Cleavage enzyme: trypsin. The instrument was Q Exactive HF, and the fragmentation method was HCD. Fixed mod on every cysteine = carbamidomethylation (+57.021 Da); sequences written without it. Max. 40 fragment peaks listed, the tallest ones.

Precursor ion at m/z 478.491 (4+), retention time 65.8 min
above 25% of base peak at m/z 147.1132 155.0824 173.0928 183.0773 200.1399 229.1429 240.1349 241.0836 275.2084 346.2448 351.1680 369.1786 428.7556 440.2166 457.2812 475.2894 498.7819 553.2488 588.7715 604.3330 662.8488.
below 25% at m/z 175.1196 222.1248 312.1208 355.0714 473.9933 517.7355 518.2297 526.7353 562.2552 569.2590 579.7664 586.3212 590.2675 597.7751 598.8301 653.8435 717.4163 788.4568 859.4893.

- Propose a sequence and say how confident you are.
  #1 EKEAEEAQHAALEEAKK [confident]

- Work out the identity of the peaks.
  m/z 240.13: b2-H2O
m/z 346.24: y3
m/z 147.11: y1
m/z 604.33: y5
m/z 475.29: y4
m/z 498.78: y9 2+
m/z 369.18: b3-H2O
m/z 588.77: b11-H2O 2+
m/z 457.28: y4-H2O
m/z 200.14: int. AK
m/z 275.21: y2
m/z 440.22: b4-H2O
m/z 229.14: y4-H2O 2+
m/z 662.85: y12 2+
m/z 553.25: b10-H2O 2+
m/z 517.74: b9-H2O 2+
m/z 717.42: y6
m/z 859.49: y8
m/z 569.26: b5-H2O
m/z 586.32: y5-H2O
m/z 788.46: y7
m/z 653.84: y12-H2O 2+
m/z 562.26: b10 2+
m/z 526.74: b9 2+
m/z 518.23: b9-NH3 2+
m/z 473.99: prec-H2O 4+
m/z 597.78: b11 2+